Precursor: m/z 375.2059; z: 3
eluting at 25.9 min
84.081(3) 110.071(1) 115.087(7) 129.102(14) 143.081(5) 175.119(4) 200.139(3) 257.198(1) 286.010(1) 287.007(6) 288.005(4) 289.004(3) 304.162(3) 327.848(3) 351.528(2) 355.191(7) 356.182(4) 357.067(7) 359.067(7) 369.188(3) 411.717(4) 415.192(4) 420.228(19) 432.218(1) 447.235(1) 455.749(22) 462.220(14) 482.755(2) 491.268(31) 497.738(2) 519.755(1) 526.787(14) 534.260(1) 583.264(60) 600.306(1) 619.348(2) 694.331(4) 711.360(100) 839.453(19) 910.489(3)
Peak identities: 175.119 -> y_1 +R | 583.264 -> y_4 +YNM | 711.360 -> y_5 +K | 356.182 -> y_5(2+) | 839.453 -> y_6 +K | 420.228 -> y_6(2+) | 910.489 -> y_7 +A | 455.749 -> y_7(2+) | 491.268 -> y_8(2+) +A | 327.848 -> y_8(3+) | 526.787 -> y_9(2+) +A | 351.528 -> y_9(3+) | 143.081 -> b_2 +AA | 694.331 -> y_5-NH3 | 411.717 -> y_6-NH3(2+) | 447.235 -> y_7-NH3(2+) | 482.755 -> y_8-NH3(2+) | 115.087 -> a_2 | 200.139 -> int. AK | 257.198 -> int. KK | 84.081 -> imm(K-NH3)
Best hit: AAAAKKYNMR
Confidence: confident
PTMs: none | Chemical formula: C48H82N16O13S | Theoretical neutral mass: 1122.5968 Da | Matched intensity: 79% | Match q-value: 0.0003 | Measured neutral mass: 1122.596 Da | Stretches of unproven order: Y7-M9

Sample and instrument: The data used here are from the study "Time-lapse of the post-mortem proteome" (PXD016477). The sample derives from Mus musculus. Conditions of this sample: strain: CBB6F1; material: mandible (dentary); genotype: wild type; treatment: post-mortem at 21 °C; time: 24 h post-mortem. The protease used was trypsin. What were the spectra measured on? Q Exactive.